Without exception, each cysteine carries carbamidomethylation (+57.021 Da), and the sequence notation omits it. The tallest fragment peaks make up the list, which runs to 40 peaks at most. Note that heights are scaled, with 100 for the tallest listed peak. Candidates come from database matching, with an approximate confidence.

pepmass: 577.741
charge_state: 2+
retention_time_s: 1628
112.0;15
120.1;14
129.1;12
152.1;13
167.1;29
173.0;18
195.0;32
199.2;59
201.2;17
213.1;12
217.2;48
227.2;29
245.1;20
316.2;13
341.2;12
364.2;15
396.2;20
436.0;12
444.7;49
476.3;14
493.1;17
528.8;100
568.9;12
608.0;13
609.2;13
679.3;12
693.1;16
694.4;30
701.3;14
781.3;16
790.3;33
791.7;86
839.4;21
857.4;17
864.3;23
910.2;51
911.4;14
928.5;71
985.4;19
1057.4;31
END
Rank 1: PFACWECGK, probability 99%
Modified residues: only the fixed ones | Molecular formula: C51H71N13O14S2 | Calculated monoisotopic mass: 1153.4685 Da | Matched intensity: 29% | Bonds covered: 6 of 8 | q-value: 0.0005 | Protein: Zinc finger protein 444 (ZNF444, Q8N0Y2) | Protein's organism: Homo sapiens | Neutral mass: 1153.467 Da | Order not shown by the fragments: C7-K9
Annotated peaks:
910.2 y7+
217.2 a2+
1057.4 y8+
227.2 b2-H2O+
839.4 y6+
245.1 b2+
493.1 y4+
364.2 y3+
476.3 b4+
120.1 imm(F)
316.2 b3+
568.9 parent-H2O++
679.3 y5+
129.1 y1-H2O+

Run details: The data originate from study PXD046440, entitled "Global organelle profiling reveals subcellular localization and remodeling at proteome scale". Species in the dataset: Homo sapiens and Human coronavirus OC43. Sample details: strain: HEK293; material: cells. Digestion enzyme: trypsin. Which instrument and fragmentation? Orbitrap Fusion Lumos and HCD. MS2 resolution: low (0.5 m/z tolerance).